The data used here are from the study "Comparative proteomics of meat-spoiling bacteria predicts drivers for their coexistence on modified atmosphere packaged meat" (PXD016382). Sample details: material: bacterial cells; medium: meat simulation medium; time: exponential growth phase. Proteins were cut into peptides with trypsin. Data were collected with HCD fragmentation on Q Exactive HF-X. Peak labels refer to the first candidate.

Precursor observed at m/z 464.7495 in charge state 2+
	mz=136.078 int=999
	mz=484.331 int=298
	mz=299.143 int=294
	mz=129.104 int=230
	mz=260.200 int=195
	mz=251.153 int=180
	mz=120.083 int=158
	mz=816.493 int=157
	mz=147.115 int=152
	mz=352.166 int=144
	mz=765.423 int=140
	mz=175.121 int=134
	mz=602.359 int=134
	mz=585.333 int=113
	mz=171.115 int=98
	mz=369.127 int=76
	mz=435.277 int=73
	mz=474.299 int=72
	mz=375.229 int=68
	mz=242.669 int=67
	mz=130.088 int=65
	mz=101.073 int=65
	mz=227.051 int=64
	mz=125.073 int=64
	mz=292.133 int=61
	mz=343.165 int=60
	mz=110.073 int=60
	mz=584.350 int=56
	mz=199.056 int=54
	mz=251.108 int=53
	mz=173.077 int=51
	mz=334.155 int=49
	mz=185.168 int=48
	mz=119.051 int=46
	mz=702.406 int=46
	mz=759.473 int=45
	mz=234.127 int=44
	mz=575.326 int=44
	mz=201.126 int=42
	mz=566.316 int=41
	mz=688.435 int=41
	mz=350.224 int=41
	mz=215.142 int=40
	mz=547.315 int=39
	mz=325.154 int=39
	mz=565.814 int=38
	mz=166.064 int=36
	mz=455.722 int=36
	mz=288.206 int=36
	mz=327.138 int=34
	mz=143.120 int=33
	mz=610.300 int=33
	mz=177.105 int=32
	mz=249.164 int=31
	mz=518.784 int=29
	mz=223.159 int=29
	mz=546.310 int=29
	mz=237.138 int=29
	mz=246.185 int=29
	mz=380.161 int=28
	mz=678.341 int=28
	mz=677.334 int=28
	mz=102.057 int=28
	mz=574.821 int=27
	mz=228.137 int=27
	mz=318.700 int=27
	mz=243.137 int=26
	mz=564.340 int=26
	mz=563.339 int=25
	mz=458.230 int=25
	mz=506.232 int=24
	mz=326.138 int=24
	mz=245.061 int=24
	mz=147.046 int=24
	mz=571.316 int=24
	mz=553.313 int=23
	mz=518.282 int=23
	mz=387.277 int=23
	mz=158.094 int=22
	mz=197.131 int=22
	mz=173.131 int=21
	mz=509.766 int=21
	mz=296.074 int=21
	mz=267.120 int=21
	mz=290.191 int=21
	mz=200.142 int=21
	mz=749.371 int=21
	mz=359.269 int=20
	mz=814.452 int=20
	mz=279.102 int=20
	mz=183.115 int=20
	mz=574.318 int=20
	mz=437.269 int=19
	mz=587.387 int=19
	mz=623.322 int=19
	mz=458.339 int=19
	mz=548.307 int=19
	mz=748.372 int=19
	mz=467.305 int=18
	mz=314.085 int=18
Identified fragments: 147.115 -> y1 +K | 260.200 -> y2 +L | 375.229 -> y3 +D | 474.299 -> y4 +V | 602.359 -> y5 +Q | 765.423 -> y6 +Y | 327.138 -> b2 +YY | 129.104 -> y1-H2O | 130.088 -> y1-NH3 | 584.350 -> y5-H2O | 585.333 -> y5-NH3 | 299.143 -> a2 | 343.165 -> int(QVD) | 506.232 -> int(YQVD) | 101.073 -> imm. Q | 136.078 -> imm. Y
Interpretation: YYQVDLK (confident, 99%)
Mods: none
Calculated monoisotopic mass: 927.4702 Da
Mass error: +15.3 ppm
Bonds covered: 6 of 6
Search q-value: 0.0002
Source protein: DUF5085 domain-containing protein (CKN69_01130, A0A2R7ZYY5)
Residues: 28-34
Taxon: Carnobacterium divergens
Observed mass: 927.484 Da